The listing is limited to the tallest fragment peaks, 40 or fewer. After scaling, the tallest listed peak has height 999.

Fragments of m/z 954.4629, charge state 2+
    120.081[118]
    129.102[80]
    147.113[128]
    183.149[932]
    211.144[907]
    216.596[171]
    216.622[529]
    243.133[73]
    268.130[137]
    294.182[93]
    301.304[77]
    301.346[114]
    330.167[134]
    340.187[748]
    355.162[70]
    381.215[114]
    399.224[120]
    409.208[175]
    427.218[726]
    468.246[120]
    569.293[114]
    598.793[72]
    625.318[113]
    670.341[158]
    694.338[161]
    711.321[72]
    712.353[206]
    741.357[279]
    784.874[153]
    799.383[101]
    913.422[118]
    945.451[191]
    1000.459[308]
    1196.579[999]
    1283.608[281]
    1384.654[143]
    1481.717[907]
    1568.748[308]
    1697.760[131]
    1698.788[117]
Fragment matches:
* 1196.58 = y11
* 183.15 = a2
* 211.14 = b2
* 1481.72 = y14
* 340.19 = b3
* 427.22 = b4
* 1000.46 = y9
* 1568.75 = y15
* 1283.61 = y12
* 741.36 = y14 2+
* 712.35 = b7
* 945.45 = parent-H2O 2+
* 409.21 = b4-H2O
* 694.34 = b7-H2O
* 670.34 = y6
* 784.87 = y15 2+
* 1384.65 = y13
* 330.17 = internal-LES
* 147.11 = y1
* 399.22 = a4
* 468.25 = y4
* 120.08 = imm F
* 913.42 = y8
* 569.29 = y5
* 381.22 = y3
* 625.32 = b6
* 799.38 = y7
* 294.18 = y2
* 129.10 = y1-H2O
* 243.13 = internal-LE
* 598.79 = y11 2+
Peptide candidates:
  PLESPTSPVSNETTSSFK [0.99]
Molecular formula: C82H130N20O32 | Calculated monoisotopic mass: 1906.9160 Da | Intensity explained: 86% | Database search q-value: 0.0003 | Taxon: Mus musculus | Stretches of unproven order: P1-L2, P8-V9

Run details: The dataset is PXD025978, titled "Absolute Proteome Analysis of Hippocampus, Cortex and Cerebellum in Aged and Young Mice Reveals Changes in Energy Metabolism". This sample is of Mus musculus origin. Recorded for this sample: strain: C57BL/10J; extract: SDS lysate, MED FASP LysC and trypsin digest. Digestion: trypsin. Acquisition details: instrument Q Exactive HF, fragmentation HCD.